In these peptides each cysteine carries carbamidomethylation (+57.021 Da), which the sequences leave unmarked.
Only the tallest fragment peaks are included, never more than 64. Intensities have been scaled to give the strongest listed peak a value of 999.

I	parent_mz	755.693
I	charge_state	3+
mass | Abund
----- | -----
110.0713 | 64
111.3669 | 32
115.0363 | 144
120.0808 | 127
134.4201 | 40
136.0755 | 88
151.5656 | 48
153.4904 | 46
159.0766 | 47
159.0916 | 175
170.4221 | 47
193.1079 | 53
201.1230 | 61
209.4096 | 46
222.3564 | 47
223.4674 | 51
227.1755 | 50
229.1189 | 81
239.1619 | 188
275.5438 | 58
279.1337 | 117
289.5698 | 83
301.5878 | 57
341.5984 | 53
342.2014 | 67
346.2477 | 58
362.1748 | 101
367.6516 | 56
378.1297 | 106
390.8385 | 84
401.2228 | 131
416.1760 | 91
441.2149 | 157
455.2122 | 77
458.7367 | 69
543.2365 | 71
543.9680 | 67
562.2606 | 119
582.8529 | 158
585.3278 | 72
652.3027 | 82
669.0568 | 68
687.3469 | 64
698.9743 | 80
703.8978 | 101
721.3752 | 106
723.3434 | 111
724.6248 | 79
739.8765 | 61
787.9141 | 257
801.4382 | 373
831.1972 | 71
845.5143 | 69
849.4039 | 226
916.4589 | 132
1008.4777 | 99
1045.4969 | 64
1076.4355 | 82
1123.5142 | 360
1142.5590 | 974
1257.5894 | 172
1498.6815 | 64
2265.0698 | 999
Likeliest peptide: HMFHVAWVDPEDPYK(+8.01)GYR(+10.01)
Chance of being right: 99%
Other candidates: n/a
PTMs: a heavy SILAC label on K15 and a heavy SILAC label on R18
Formula: C93[13C]12H143N21[15N]6O27S
Order not fixed by the main ion series: H1-F3, H4-V5, P13-R18
Fragment assignments: 2265.0698 = precursor | 1142.5590 = y9 | 801.4382 = y6 | 1123.5142 = b9 | 159.0916 = Imm-W | 1257.5894 = y10 | 916.4589 = y7 | 401.2228 = y6²⁺ | 120.0808 = Imm-F | 562.2606 = b9²⁺ | 723.3434 = b6 | 362.1748 = b6²⁺ | 1008.4777 = b8 | 416.1760 = b3 | 136.0755 = Imm-Y | 652.3027 = b5 | 455.2122 = b7²⁺ | 458.7367 = y7²⁺ | 110.0713 = Imm-H | 1045.4969 = y8

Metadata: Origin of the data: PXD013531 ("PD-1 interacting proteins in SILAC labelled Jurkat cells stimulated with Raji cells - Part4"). Biological source: Homo sapiens. Conditions of this sample: strain: Jurkat T cells with heavy-labelled Raji B cells; material: PD-1-OST affinity-purified complexes from cell lysate; extract: Strep-Tactin affinity purification. Digestion of the proteins employed trypsin. Run on Orbitrap Fusion Lumos. Multiply charged fragments may be listed at their singly charged m/z, since the data were charge-deconvoluted.